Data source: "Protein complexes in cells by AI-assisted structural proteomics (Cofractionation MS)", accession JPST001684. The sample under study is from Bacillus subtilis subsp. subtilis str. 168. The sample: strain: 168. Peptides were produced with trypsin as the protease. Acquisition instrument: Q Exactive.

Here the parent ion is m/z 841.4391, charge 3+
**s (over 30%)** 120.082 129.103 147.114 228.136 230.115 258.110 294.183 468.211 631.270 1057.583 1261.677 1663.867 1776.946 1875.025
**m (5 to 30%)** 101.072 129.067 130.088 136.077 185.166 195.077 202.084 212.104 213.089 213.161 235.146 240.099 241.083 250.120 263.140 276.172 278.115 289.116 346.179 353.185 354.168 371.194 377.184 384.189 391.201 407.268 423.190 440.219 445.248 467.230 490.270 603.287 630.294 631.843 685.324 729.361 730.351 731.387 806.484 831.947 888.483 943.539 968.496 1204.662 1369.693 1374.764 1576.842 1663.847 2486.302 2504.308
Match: QELNYVLSNSLGFGGHNATLIFK
Confidence: 0.99
Modifications: none
Elemental formula: C115H176N30O34
Calculated mass: 2521.2965 Da
Intensity explained: 78%
Bonds covered: 14 of 22
Protein match: 3-oxoacyl-[acyl-carrier-protein] synthase 2 (fabF, O34340)
Position in protein: 387-409
Residues whose order the peaks leave open: Q1-E2, N4-Y5, S8-S10, N17-L20
Peak annotations: [(101.072, "a1"), (120.082, "immonium F"), (129.103, "y1-18"), (130.088, "y1-17"), (136.077, "immonium Y"), (147.114, "y1"), (185.166, "internal-VL-28"), (202.084, "internal-SN"), (213.161, "internal-VL"), (228.136, "internal-LN"), (230.115, "a2"), (235.146, "internal-YV-28"), (240.099, "b2-18"), (241.083, "b2-17"), (250.120, "internal-NY-28"), (258.110, "b2"), (263.140, "internal-YV"), (276.172, "y2-18"), (278.115, "internal-NY"), (289.116, "internal-SNS"), (294.183, "y2"), (353.185, "b3-18"), (354.168, "b3-17"), (371.194, "b3"), (377.184, "internal-NYV"), (391.201, "internal-LNY"), (407.268, "y3"), (467.230, "b4-18"), (468.211, "b4-17"), (490.270, "internal-LNYV"), (630.294, "b5-18"), (631.270, "b5-17"), (729.361, "b6-18"), (730.351, "b6-17"), (806.484, "y7"), (831.947, "y16(2+)"), (888.483, "y17(2+)"), (943.539, "y8"), (1057.583, "y10"), (1204.662, "y11"), (1261.677, "y12"), (1374.764, "y13"), (1875.025, "y18")]